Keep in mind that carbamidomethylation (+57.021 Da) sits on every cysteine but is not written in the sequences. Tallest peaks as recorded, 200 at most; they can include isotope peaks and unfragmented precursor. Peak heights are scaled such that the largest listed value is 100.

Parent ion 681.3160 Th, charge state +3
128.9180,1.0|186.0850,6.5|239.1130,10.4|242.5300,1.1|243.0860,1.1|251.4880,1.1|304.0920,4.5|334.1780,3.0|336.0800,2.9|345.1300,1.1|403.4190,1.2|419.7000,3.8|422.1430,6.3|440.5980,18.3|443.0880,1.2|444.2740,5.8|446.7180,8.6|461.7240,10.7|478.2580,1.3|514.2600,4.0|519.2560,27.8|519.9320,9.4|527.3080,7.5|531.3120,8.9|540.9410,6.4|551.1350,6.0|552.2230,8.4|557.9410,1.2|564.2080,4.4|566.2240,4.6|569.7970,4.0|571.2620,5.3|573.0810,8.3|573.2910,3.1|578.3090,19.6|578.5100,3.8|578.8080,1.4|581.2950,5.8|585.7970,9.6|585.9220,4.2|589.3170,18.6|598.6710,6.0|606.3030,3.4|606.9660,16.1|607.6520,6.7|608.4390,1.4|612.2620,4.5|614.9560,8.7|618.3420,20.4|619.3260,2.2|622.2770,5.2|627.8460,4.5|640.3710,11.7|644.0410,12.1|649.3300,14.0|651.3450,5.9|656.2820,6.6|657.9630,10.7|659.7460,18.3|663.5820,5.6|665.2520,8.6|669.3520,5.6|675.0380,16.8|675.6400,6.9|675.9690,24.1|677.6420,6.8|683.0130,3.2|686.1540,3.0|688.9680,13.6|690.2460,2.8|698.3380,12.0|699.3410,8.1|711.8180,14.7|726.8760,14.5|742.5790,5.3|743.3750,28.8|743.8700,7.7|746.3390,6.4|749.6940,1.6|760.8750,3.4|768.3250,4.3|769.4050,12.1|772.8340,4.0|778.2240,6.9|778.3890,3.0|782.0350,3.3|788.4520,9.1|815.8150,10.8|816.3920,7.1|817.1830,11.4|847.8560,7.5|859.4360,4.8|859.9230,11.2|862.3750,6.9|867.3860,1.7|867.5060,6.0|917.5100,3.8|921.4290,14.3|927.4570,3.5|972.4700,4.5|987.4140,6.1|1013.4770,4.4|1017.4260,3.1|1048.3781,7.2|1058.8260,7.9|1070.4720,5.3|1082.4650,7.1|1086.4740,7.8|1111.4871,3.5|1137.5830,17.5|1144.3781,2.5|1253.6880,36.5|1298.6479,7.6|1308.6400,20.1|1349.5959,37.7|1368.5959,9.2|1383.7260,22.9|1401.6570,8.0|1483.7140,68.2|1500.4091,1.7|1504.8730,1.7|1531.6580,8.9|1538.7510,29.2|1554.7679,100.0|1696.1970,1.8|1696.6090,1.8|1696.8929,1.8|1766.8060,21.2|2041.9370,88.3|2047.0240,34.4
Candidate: unassigned

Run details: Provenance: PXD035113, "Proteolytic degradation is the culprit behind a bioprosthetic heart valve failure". The sample was prepared from Homo sapiens. The protease used was trypsin. The instrument used was maXis.